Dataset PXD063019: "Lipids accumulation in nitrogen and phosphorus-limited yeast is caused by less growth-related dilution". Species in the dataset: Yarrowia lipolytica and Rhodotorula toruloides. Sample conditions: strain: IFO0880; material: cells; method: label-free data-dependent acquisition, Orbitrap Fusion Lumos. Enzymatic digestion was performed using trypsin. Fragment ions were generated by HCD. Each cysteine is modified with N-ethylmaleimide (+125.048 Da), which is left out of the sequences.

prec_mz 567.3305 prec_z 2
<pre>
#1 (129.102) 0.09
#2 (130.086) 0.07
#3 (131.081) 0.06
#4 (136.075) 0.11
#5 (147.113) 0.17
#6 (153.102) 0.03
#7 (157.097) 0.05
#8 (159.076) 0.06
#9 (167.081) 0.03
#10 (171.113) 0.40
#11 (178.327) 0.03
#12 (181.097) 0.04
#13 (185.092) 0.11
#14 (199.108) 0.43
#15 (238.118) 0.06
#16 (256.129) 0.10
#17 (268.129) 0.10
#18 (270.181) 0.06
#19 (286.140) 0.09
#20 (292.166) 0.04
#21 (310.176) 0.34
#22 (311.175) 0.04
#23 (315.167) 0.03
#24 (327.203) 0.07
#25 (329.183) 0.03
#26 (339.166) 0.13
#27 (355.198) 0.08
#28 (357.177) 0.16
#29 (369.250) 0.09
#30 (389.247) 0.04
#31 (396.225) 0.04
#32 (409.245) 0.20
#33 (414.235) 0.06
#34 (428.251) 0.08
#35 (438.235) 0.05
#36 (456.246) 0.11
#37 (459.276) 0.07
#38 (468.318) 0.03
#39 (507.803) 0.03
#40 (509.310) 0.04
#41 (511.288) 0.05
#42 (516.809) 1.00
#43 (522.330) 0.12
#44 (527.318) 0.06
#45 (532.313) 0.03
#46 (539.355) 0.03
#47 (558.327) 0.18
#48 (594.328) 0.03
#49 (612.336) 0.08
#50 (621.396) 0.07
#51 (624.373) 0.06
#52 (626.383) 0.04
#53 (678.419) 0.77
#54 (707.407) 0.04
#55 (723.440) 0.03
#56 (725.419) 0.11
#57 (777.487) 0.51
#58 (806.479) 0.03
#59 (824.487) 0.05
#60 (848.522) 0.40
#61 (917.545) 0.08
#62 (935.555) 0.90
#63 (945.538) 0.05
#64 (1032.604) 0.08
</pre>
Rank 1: TPSAVGVIVYK
Match probability: 99%
Molecular formula: C53H88N12O15
Error: -2.4 ppm
Explained intensity: 94%
Bonds covered: 10 of 10
Measured neutral mass: 1132.646 Da
Order taken from the database: none
Fragment annotation:
129.10: y1-H2O
130.09: y1-NH3
131.08: int. SA-CO
136.08: immonium Y
147.11: y1
157.10: int. VG
159.08: int. SA
167.08: int. PS-H2O
171.11: a2
181.10: b2-H2O
185.09: int. PS
199.11: b2
238.12: int. PSA-H2O
256.13: int. PSA
268.13: b3-H2O
270.18: int. GVI
286.14: b3
292.17: y2-H2O
310.18: y2
315.17: int. SAVG
327.20: int. AVGV
329.18: a4
339.17: b4-H2O
355.20: int. PSAV
357.18: b4
369.25: int. VGVI
389.25: y7 2+
409.25: y3
428.25: a5
438.24: b5-H2O
456.25: b5
459.28: y9-H2O 2+
507.80: y10-H2O 2+
511.29: int. PSAVGV
516.81: y10 2+
522.33: y4
558.33: prec-H2O 2+
594.33: b7-H2O
612.34: b7
621.40: y5
678.42: y6
707.41: b8-H2O
725.42: b8
777.49: y7
806.48: b9-H2O
824.49: b9
848.52: y8
917.55: y9-H2O
935.56: y9
1032.60: y10